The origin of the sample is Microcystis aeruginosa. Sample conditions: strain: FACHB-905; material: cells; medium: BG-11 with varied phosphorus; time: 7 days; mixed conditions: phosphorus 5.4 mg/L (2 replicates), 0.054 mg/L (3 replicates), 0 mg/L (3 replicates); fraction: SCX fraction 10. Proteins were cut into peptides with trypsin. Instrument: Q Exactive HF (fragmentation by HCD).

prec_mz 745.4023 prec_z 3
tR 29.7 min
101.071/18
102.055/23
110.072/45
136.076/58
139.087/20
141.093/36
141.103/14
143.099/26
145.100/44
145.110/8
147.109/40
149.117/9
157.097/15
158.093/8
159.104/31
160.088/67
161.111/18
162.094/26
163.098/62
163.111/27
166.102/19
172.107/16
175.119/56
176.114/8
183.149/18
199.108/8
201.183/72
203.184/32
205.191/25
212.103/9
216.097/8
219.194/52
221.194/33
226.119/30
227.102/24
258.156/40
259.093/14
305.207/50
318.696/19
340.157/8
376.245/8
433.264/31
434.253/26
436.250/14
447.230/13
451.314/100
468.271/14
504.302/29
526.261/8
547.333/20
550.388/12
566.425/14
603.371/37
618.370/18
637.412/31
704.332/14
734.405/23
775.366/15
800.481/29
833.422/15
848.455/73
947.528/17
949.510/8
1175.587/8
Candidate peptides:
1. (itraq8)-EIATTEPELLVAHSYTR [secure]
PTMs: an iTRAQ 8-plex tag on the N-terminus | Chemical formula: C92[13C]7H160N25[15N]O32 | Calculated monoisotopic mass: 2233.1897 Da | Intensity explained: 19% | Bonds covered: 8 of 16 | From protein: heme oxygenase (biliverdin-producing) (ho1, B0JUC7) | Position in protein: 111-127
Peak identities:
  175.119 y1
  526.261 y4
  833.422 y7
  434.253 b1
  547.333 b2
  618.370 b3
  949.510 b6
  1175.587 b8
  158.093 y1-NH3
  258.156 y2-H2O
  102.055 Imm-E
  110.072 Imm-H
  136.076 Imm-Y